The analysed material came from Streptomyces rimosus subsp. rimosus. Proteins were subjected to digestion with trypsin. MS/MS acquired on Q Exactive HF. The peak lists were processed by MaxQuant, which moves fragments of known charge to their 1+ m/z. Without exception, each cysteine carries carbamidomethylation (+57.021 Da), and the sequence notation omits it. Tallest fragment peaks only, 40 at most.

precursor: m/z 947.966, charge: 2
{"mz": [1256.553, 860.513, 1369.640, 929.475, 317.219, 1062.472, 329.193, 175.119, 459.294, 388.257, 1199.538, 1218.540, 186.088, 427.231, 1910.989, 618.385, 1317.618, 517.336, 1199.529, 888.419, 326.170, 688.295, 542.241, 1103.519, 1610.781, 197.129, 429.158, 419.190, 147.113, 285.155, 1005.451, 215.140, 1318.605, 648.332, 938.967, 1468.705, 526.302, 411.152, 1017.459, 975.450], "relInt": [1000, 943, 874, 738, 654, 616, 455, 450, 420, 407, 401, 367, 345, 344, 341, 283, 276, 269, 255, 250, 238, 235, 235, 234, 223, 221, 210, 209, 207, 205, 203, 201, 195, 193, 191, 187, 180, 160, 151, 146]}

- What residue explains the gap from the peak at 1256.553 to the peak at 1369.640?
  A difference of 113.087 is observed; it matches leucine or isoleucine (L/I), residue mass 113.084.

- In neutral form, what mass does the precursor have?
  1893.917 Da, calculated as (m/z − 1.00728) × 2.

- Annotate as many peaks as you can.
  175.119 (y1); 419.190 (y3); 1005.451 (y9); 1062.472 (y10); 1199.529 (y11); 1256.553 (y12); 1369.640 (y13); 1468.705 (y14); 1610.781 (y16); 186.088 (b2); 285.155 (b3); 427.231 (b5); 526.302 (b6); 938.967 (p-18^2)

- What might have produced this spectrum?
  GQVAAVLGHGGATEIDEDR
P(correct): 99%
Could also be: none found

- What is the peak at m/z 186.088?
  m/z 186.088 is identified as b2, representing the first 2 residues (GQ), charge 1+.

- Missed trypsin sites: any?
  None.

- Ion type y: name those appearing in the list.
  y1, y3, y9, y10, y11, y12, y13, y14 and y16.